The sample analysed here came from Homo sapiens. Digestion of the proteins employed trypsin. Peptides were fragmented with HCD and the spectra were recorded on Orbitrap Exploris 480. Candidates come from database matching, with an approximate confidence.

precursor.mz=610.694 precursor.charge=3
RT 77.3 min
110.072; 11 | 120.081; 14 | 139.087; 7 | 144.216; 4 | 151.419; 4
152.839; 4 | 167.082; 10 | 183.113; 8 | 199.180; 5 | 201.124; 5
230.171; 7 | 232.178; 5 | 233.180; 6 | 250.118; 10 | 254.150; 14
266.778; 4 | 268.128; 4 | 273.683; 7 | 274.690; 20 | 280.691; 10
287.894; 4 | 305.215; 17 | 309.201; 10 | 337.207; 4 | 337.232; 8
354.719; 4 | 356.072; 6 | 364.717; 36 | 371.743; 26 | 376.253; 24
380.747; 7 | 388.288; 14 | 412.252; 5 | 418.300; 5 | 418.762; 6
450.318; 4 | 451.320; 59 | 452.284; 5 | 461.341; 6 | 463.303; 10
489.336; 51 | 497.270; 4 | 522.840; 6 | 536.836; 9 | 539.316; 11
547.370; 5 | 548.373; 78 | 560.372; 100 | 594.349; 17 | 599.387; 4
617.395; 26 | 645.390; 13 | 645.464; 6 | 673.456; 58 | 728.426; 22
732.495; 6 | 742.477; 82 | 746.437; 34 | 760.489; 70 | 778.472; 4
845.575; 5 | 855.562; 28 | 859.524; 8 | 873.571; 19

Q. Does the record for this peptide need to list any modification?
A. Yes. Modification(s): a TMTpro tag on the N-terminus, phosphorylation on S9 and a TMTpro tag on K11.

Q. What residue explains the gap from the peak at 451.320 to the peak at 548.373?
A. Taking the difference yields 97.053, in agreement with proline (P), residue mass 97.053.

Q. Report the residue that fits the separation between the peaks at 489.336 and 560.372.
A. The residue mass of alanine (A) is 71.037, which matches the gap of 71.036.

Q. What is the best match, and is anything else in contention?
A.
1. [TMTpro]-AIALSLLES[Phospho]PK[TMTpro] (prob. 99%)

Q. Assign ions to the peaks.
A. 183.11 = int(LS-H2O) | 201.12 = int(LS) | 274.69 = y2++ | 305.22 = intact tag | 309.20 = y3-H3PO4++ | 376.25 = b1 | 451.32 = y1 | 461.34 = a2 | 489.34 = b2 | 548.37 = y2 | 560.37 = b3 | 617.40 = y3-H3PO4 | 645.46 = a4 | 673.46 = b4 | 732.50 = a5 | 742.48 = b5-H2O | 746.44 = y4-H3PO4 | 760.49 = b5 | 845.58 = a6 | 855.56 = b6-H2O | 859.52 = y5-H3PO4 | 873.57 = b6